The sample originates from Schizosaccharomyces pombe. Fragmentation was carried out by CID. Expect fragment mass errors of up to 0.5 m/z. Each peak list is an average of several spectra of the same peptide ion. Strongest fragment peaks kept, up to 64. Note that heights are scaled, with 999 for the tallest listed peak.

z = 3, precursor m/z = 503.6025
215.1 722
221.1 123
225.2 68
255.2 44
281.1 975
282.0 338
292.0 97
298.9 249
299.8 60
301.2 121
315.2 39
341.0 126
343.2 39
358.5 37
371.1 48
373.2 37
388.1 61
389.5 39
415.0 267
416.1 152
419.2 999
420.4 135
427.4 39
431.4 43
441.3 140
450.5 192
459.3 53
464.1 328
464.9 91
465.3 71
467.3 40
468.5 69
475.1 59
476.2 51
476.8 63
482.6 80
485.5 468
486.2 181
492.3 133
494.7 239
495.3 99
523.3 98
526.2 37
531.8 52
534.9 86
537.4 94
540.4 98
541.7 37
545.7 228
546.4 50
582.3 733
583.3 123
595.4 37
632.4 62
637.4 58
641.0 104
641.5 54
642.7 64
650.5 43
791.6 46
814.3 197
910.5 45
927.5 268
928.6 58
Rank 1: IDIVVC[+57.0215]NLYPFR (very strong, 99%)
PTMs: carbamidomethylation on C6
Elemental formula: C70H109N17O18S
Source protein: Bifunctional purine biosynthesis protein ade10 (ade10, O74928)
Species: Schizosaccharomyces pombe
Order taken from the database: I1-D2, I3-V4, C6-N7, P10-R12
Marked peaks:
221.1,b4++
419.2,y3+
420.4,y3+ 13C
441.3,b4+
464.1,b8++
485.5,y7++
534.9,y8++
540.4,b5+
545.7,b9++
582.3,y4+
583.3,y4+ 13C
641.0,y10++
814.3,b7+
910.5,b8-NH3+
927.5,b8+
928.6,b8+ 13C